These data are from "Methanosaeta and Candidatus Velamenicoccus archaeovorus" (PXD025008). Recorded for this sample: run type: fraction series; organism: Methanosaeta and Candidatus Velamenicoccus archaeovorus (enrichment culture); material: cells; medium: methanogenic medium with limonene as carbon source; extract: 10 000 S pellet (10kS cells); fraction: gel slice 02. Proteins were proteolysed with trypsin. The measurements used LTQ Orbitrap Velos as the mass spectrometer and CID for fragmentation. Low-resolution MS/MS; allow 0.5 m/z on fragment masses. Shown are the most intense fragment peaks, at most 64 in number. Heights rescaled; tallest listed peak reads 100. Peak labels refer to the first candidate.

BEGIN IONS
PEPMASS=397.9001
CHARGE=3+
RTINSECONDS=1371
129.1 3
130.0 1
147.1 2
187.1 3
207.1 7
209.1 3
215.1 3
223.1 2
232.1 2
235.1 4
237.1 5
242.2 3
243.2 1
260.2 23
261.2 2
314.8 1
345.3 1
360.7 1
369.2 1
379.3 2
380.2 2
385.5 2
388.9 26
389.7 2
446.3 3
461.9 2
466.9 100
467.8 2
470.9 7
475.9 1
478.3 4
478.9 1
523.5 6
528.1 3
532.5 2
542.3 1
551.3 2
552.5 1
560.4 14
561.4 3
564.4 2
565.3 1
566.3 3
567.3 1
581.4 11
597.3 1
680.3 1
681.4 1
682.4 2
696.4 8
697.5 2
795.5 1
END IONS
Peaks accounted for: 466.9 b8++ | 260.2 y2 | 523.5 b9++ | 237.1 b2 | 478.3 y8++ | 528.1 y9++ | 209.1 a2 | 129.1 y1-H2O | 242.2 y2-H2O | 147.1 y1
Likeliest peptide: HVVIDRPDIK
Reliability: secure, 99%
Monoisotopic mass: 1190.6772 Da; Mass error: +1.1 ppm; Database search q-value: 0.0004; Measured neutral mass: 1190.678 Da; Stretches of unproven order: V3-D8